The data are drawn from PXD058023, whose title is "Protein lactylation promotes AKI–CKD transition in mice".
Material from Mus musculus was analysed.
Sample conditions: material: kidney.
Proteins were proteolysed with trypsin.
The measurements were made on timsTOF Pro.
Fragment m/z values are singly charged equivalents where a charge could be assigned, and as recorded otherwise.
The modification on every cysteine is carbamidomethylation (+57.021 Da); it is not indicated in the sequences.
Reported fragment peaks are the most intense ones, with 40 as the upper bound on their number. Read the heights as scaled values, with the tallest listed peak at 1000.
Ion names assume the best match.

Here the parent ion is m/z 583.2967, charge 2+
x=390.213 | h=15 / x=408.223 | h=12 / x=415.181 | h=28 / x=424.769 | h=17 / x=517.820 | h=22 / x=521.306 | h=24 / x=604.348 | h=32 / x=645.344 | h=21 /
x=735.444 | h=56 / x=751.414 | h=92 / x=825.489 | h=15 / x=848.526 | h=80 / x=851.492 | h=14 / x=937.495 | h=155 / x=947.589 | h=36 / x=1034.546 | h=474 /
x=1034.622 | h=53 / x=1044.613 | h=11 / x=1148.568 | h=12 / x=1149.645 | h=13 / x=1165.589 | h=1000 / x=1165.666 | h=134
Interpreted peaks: 390.213: y3 +GWK, 604.348: y4 +K(hib), 751.414: y5 +F, 937.495: y6 +W, 1034.546: y7 +P, 415.181: b3 +MPW, 1165.589: prec, 645.344: int PWFK(hib)
Top hit: MPWFK(hib)GWK, fairly confident, 90%
Mods: hydroxyisobutyrylation on K5 | Theoretical neutral mass: 1164.5790 Da | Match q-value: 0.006 | Observed mass: 1164.579 Da | Cleavage: one end was not made by the enzyme | Order not shown by the fragments: G6-K8